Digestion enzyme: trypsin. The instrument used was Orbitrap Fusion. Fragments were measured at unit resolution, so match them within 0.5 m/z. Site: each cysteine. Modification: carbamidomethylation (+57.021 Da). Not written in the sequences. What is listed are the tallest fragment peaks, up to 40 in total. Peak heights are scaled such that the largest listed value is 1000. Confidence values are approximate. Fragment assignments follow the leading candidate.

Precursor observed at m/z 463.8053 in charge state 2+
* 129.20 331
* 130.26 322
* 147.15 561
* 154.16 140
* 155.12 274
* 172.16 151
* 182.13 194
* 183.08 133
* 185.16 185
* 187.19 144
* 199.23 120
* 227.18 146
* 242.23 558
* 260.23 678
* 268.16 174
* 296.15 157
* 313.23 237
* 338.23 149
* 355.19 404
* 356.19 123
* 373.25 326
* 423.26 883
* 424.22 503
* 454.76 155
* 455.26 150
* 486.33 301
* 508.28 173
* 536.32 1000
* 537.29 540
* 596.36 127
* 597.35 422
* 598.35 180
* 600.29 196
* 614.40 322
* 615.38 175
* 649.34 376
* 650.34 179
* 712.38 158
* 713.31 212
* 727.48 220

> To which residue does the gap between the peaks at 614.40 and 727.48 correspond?
The residue mass of leucine or isoleucine (L/I) is 113.08, which matches the gap of 113.08.

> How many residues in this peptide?
Peptide length = 8 residues.

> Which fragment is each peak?
ion	m/z
y1	147.15
y2	260.23
y3	373.25
y4	486.33
y5	614.40
y6	727.48
b3	313.23
y2-H2O	242.23
y3-H2O	355.19
y5-H2O	596.36
b2-H2O	182.13
b3-NH3	296.15
b4-H2O	423.26
b5-H2O	536.32
b6-H2O	649.34
a2	172.16
precursor-H2O++	454.76

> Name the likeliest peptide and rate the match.
QAIQIILK
Match confidence: 0.99

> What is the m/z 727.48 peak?
Ion: y6. m/z: 727.48. Corresponds to the last 6 residues (IQIILK), charge 1+.

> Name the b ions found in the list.
b3.